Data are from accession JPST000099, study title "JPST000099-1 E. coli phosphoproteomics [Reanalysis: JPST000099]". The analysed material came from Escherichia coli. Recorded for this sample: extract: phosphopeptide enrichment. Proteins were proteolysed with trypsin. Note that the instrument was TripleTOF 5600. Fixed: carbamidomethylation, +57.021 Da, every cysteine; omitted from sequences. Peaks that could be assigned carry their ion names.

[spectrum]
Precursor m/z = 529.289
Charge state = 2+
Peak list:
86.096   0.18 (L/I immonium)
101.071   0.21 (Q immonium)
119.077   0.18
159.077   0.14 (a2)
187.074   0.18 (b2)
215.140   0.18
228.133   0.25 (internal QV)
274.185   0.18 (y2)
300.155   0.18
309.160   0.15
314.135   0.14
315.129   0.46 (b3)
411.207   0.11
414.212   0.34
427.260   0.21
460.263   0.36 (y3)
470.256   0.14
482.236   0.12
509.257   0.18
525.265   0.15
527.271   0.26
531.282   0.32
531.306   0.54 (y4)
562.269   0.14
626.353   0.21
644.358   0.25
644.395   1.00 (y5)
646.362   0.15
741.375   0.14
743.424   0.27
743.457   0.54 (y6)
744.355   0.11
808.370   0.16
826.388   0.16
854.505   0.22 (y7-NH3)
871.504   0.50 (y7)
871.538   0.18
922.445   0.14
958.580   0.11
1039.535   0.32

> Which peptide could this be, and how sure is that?
1. GEQVIAWVR (prob. 0.90)